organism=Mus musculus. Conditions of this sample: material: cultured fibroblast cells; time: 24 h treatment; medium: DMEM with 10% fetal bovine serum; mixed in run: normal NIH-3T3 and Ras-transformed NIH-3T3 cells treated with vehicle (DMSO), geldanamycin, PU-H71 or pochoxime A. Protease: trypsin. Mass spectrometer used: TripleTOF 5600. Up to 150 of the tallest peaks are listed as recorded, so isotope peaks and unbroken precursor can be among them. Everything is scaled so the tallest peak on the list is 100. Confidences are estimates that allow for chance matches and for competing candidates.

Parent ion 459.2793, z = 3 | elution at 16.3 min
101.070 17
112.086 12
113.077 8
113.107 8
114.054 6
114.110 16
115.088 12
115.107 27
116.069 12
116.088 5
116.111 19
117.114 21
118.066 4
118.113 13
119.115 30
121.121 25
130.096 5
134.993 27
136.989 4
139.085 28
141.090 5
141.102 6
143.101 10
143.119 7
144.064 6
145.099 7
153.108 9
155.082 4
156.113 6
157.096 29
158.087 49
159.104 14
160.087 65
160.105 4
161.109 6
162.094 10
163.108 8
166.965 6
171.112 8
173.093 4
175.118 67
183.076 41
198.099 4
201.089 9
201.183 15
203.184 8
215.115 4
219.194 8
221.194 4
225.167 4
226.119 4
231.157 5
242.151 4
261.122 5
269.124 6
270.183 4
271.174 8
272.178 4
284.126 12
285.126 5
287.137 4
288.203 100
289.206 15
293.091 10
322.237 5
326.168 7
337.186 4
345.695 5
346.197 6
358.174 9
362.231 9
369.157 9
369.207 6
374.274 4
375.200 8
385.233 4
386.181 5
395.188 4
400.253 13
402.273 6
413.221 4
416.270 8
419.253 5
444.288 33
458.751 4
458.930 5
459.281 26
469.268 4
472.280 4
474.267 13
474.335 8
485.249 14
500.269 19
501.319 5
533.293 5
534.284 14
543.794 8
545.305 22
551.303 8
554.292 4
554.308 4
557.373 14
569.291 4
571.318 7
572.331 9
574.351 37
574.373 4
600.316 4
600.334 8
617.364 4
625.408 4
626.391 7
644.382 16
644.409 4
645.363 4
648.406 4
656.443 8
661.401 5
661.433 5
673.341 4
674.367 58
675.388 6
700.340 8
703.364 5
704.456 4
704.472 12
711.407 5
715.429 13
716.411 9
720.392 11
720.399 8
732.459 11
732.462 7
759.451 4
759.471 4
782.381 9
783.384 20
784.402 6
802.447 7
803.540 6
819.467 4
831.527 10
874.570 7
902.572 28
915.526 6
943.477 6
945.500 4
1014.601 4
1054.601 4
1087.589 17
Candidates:
* (itraq8)-RISAVAVAER (confident, 99%)
Mods: an iTRAQ 8-plex tag on the N-terminus
Monoisotopic mass: 1374.8250 Da
Precursor error: -6.5 ppm
Protein match: ATP-dependent RNA helicase A (Dhx9, O70133)
Residues: 449-458
Protein's organism: Mus musculus
Measured neutral mass: 1374.816 Da
Explained peaks: 175.12 is y1 | 119.12 is reporter | 902.57 is b6 | 115.11 is reporter | 459.28 is prec(3+) | 121.12 is reporter | 545.31 is y5 | 117.11 is reporter | 116.11 is reporter | 644.38 is y6 | 114.11 is reporter | 557.37 is b2-NH3 | 715.43 is b4-NH3 | 474.27 is y4 | 118.11 is reporter | 704.47 is a4 | 112.09 is Imm-R-NH3 | 831.53 is b5 | 358.17 is y3-NH3 | 113.11 is reporter | 375.20 is y3 | 416.27 is b5(2+) | 802.45 is y8 | 732.46 is b4 | 915.53 is y9 | 803.54 is a5 | 501.32 is b7(2+) | 231.16 is b1(2+) | 661.43 is b3 | 287.14 is y2-NH3 | 644.41 is b3-NH3